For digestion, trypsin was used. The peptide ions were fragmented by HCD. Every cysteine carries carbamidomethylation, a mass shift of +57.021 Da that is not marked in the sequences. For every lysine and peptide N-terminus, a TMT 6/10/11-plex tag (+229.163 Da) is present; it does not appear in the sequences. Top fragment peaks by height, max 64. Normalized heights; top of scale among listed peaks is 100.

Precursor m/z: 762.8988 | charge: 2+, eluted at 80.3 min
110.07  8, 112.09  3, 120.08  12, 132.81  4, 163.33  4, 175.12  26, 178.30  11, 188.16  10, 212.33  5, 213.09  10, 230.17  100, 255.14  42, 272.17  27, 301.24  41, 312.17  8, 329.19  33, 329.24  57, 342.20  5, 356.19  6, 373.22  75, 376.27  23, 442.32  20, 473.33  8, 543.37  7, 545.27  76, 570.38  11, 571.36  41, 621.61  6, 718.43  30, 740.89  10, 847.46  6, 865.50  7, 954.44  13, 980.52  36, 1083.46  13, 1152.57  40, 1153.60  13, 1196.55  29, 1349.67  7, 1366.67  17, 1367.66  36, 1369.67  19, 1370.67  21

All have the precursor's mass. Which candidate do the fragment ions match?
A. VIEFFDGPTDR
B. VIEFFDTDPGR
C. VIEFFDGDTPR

Choose C, VIEFFDGDTPR. A count of matched b and y ions gives 11 for A, 12 for B and 14 for C.

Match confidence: almost certain, 99%
Fragment matches:
175.12	y1 +R
272.17	y2 +P
373.22	y3 +T
545.27	y5 +GD
954.44	y8 +FFD
1083.46	y9 +E
1196.55	y10 +I
329.24	b1 +V
442.32	b2 +I
571.36	b3 +E
718.43	b4 +F
865.50	b5 +F
980.52	b6 +D
1152.57	b8 +GD
255.14	y2-NH3
356.19	y3-NH3
301.24	a1
543.37	a3
112.09	immonium R-NH3
120.08	immonium F
230.17	tag ion